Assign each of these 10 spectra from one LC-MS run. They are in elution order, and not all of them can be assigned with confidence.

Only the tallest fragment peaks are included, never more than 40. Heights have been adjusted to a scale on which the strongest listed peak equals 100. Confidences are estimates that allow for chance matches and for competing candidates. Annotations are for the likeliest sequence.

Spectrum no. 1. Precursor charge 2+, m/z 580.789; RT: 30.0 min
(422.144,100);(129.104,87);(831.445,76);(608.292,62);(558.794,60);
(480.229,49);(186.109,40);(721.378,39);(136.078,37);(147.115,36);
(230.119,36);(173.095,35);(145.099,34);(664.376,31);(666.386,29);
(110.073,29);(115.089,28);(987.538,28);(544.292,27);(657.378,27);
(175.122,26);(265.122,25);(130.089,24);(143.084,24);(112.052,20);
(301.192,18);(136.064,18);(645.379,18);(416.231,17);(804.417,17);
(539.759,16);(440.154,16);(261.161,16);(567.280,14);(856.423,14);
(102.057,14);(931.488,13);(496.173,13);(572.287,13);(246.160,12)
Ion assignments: none
Match: none found

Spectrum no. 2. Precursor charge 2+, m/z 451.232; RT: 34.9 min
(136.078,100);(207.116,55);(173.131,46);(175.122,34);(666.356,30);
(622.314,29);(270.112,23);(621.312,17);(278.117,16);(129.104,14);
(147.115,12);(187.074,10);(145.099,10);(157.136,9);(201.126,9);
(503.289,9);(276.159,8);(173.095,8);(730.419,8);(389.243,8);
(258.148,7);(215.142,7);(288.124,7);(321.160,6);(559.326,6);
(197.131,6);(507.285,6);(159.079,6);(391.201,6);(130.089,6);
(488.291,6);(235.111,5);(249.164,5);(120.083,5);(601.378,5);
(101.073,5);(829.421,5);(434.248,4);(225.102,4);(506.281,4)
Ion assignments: {"129.10": "y1-18", "130.09": "y1-17", "136.08": "Imm-Y", "147.12": "y1", "207.12": "a2", "235.11": "b2", "258.15": "y2-18", "276.16": "y2", "278.12": "int(YN)", "389.24": "y3", "391.20": "int(YNL)", "503.29": "y4", "666.36": "y5", "829.42": "y6"}
Match: AYYNLEK selected as M+1, probability 99%
Bond coverage: 6 of 6 | Residues the ladder does not order: none

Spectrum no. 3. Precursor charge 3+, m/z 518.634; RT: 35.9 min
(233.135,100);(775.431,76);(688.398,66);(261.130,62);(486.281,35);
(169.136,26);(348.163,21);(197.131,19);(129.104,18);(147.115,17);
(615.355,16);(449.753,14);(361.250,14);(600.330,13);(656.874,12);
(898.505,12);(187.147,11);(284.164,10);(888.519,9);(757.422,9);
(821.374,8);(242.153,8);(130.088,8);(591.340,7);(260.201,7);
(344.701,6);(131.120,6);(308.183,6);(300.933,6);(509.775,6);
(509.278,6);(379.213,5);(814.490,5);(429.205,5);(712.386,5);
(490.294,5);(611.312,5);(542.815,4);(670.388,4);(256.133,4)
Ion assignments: {"129.10": "y1-18", "130.09": "y1-17", "147.12": "y1", "242.15": "b2", "308.18": "y6^2+", "509.28": "b5-18", "542.82": "y11^2+", "600.33": "y12^2+", "615.36": "y6", "656.87": "y13^2+", "712.39": "y14-17^2+", "814.49": "y8"}
Match: IQIN[Deamidated]GNVAKPSANVK, probability 85%
Bond coverage: 6 of 14 | Residues the ladder does not order: I1-Q2, G5-V7, A8-K9, P10-V14

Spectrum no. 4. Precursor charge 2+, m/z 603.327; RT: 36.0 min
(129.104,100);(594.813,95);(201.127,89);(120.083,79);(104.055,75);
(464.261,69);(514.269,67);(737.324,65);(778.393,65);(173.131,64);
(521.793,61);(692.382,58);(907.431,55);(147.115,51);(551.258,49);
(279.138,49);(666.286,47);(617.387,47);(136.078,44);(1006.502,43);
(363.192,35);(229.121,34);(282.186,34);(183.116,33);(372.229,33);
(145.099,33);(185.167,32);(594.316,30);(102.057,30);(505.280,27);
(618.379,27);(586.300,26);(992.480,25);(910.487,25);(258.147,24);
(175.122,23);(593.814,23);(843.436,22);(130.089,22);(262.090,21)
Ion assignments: none
Match: not identified

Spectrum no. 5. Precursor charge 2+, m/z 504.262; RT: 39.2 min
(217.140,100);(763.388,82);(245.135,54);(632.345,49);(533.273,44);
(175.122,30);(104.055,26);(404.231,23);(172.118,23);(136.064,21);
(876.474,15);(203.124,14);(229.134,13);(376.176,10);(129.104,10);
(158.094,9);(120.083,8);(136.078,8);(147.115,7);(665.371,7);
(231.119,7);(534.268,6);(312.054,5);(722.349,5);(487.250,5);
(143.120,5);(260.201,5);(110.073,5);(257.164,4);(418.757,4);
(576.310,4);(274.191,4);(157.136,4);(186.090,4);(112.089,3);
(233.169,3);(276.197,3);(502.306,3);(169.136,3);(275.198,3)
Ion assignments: {"104.06": "Imm-M", "112.09": "Imm-R-17", "158.09": "y1-17", "175.12": "y1", "203.12": "int(MV-28)", "217.14": "a2", "229.13": "y2-17", "231.12": "int(MV)", "245.14": "b2", "376.18": "b3", "404.23": "y4", "533.27": "y5", "632.35": "y6", "763.39": "y7", "876.47": "y8"}
Match: MLMVEGTAR, probability 99%
Bond coverage: 6 of 8 | Residues the ladder does not order: G6-A8

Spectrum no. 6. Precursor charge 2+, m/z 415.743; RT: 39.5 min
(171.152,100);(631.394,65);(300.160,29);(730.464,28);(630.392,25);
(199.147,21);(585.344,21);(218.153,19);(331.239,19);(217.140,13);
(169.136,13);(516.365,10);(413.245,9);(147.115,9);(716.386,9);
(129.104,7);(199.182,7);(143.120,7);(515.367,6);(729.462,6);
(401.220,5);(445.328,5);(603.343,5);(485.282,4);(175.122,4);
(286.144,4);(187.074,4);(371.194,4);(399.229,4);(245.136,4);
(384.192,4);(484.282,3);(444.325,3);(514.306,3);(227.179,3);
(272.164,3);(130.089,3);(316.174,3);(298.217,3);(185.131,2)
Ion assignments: {"175.12": "y1", "217.14": "a2", "245.14": "b2", "316.17": "b3", "384.19": "y3-17", "401.22": "y3", "514.31": "y4", "585.34": "y5", "716.39": "y6"}
Match: IMALPER selected as M+1, probability 90%
Bond coverage: 5 of 6 | Residues the ladder does not order: P5-E6

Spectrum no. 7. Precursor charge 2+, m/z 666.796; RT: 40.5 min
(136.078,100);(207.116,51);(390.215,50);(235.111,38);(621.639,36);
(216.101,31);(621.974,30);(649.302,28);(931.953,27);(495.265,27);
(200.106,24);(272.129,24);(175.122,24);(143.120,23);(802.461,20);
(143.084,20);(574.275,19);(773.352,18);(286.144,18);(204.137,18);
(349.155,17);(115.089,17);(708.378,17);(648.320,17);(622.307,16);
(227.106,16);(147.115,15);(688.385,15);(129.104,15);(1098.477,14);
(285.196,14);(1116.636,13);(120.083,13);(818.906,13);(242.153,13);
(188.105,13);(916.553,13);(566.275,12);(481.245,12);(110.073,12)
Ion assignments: {"129.10": "y1-18", "136.08": "Imm-Y", "147.12": "y1", "204.14": "y2", "207.12": "a2", "235.11": "b2", "349.16": "b3", "481.25": "y4", "1098.48": "y8"}
Match: YANW[Oxidation]DWNYGK, probability 35%; alternatively YANWDW[Oxidation]NYGK, probability 35%
Localization is not certain.

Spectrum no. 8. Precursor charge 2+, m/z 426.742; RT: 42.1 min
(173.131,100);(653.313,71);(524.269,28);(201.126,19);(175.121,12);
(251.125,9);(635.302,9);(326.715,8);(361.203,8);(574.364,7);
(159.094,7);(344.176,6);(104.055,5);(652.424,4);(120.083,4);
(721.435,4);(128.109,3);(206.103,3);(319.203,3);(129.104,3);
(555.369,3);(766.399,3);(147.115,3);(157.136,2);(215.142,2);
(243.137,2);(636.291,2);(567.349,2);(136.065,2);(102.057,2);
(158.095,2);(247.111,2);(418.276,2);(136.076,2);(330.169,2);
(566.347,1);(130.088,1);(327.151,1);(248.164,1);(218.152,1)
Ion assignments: {"104.06": "Imm-M", "120.08": "Imm-F", "129.10": "y1-18", "130.09": "y1-17", "147.12": "y1", "201.13": "y2-17", "218.15": "y2", "251.13": "a2", "319.20": "y3", "418.28": "y4", "574.36": "y6", "721.44": "y7"}
Match: MFGVVTAK, probability 85%
Bond coverage: 6 of 7 | Residues the ladder does not order: G3-V4

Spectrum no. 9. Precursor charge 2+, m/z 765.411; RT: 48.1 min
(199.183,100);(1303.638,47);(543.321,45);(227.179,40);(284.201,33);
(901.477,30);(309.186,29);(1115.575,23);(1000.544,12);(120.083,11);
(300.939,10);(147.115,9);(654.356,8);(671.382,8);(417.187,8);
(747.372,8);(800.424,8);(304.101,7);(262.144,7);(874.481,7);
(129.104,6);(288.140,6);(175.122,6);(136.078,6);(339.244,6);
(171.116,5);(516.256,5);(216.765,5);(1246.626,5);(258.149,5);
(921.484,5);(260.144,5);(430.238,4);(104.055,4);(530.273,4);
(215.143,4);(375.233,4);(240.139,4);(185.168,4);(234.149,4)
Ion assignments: none
Match: unassigned

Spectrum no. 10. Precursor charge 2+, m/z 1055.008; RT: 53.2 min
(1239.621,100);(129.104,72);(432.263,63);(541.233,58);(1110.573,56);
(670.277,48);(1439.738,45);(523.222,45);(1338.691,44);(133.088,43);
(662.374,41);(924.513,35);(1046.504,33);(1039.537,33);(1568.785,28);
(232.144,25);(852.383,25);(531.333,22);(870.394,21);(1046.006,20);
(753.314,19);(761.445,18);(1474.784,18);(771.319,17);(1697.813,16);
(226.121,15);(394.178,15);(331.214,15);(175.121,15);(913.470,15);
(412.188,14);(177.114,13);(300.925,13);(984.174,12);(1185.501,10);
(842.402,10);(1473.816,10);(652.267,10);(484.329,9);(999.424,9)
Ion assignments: {"175.12": "y1", "232.14": "y2", "331.21": "y3", "394.18": "b4-18", "412.19": "b4", "432.26": "y4", "523.22": "b5-18", "531.33": "y5", "541.23": "b5", "652.27": "b6-18", "662.37": "y6", "670.28": "b6", "753.31": "b7-18", "761.45": "y7", "771.32": "b7", "842.40": "a8", "852.38": "b8-18", "870.39": "b8", "913.47": "y16^2+", "924.51": "y8", "1039.54": "y9", "1046.01": "p-18^2+", "1046.50": "p-17^2+", "1110.57": "y10", "1185.50": "b11", "1239.62": "y11", "1338.69": "y12", "1439.74": "y13", "1568.79": "y14", "1697.81": "y15"}
Match: AN[Ammonia-loss]DKEETVEADYVMVTVGR, probability 70%

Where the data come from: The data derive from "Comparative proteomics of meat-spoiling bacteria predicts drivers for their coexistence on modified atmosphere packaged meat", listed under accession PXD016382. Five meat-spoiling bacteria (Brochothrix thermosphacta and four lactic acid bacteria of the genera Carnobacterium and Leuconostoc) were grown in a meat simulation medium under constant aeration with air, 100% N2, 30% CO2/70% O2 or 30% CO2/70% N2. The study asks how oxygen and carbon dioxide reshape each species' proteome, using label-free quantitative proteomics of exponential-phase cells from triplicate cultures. Recorded for this sample: material: bacterial cells; medium: meat simulation medium; time: exponential growth phase. Enzymatic digestion was performed using trypsin. Tandem mass spectra were obtained on Q Exactive HF-X by means of HCD fragmentation.